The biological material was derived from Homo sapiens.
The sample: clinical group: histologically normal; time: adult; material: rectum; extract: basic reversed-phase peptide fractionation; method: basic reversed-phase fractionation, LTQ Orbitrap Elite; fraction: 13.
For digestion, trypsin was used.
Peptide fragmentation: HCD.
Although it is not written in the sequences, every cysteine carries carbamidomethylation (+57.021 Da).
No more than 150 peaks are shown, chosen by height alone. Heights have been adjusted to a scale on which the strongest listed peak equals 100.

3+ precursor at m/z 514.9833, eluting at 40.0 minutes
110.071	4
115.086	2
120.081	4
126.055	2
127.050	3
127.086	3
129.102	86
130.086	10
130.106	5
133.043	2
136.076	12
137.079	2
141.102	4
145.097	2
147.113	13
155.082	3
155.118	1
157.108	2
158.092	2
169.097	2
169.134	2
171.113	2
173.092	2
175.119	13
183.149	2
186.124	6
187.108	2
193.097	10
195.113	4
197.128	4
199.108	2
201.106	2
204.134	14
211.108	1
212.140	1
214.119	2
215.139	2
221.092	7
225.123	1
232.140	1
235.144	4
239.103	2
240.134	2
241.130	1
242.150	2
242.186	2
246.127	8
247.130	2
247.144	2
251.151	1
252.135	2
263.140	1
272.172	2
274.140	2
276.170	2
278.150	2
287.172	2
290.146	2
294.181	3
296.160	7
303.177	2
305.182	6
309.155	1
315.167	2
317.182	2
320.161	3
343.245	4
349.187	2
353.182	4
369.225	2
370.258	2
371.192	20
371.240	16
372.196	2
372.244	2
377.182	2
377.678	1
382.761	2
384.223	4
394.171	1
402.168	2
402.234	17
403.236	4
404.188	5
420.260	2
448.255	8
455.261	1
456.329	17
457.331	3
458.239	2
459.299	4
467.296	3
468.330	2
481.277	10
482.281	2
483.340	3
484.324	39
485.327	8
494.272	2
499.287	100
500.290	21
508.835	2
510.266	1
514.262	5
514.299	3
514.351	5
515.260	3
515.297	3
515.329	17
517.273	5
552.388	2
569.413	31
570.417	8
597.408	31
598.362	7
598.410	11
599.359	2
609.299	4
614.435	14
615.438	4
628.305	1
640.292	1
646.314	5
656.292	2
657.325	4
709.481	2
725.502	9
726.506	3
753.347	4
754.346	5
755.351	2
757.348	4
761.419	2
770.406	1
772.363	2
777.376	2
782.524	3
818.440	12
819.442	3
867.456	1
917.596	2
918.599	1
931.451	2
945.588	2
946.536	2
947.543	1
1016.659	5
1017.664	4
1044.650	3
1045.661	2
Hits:
1. RTIIIKGYVPPTGK, probability 0.99
Modifications: none
Formula: C72H123N19O18
Mass error: -0.8 ppm
Bond coverage: 11 of 13
Species: Homo sapiens
Neutral mass: 1541.928 Da
Order taken from the database: R1-I3
Peak labels:
147.113	y1 +K
204.134	y2 +G
305.182	y3 +T
402.234	y4 +P
499.287	y5 +P
598.362	y6 +V
761.419	y7 +Y
818.440	y8 +G
946.536	y9 +K
371.240	b3 +RTI
186.124	b3 2+
484.324	b4 +I
597.408	b5 +I
725.502	b6 +K
782.524	b7 +G
945.588	b8 +Y
1044.650	b9 +V
129.102	y1-H2O
130.086	y1-NH3
187.108	y2-NH3
287.172	y3-H2O
384.223	y4-H2O
481.277	y5-H2O
241.130	b2-NH3
467.296	b4-NH3
382.761	b7-H2O 2+
343.245	a3
456.329	a4
569.413	a5
917.596	a8
1016.659	a9
169.134	int(VP-CO)
171.113	int(PT-CO)
193.097	int(GY-CO)
195.113	int(PP)
197.128	int(VP)
199.108	int(PT)
215.139	int(TI)
221.092	int(GY)
235.144	int(YV-CO)
242.186	int(IK)
263.140	int(YV)
278.150	int(PPT-H2O)
294.181	int(VPP)
296.160	int(PPT)
320.161	int(GYV)
349.187	int(KGY)
353.182	int(PPTG)
448.255	int(KGYV)
136.076	Imm-Y
130.106	y1-H2O isotope
137.079	Imm-Y isotope
372.244	b3 isotope
403.236	y4 isotope
457.331	a4 isotope
482.281	y5-H2O isotope
485.327	b4 isotope
500.290	y5 isotope
570.417	a5 isotope
598.410	b5 isotope
599.359	y6 isotope
726.506	b6 isotope
819.442	y8 isotope
918.599	a8 isotope
947.543	y9 isotope
1017.664	a9 isotope
1045.661	b9 isotope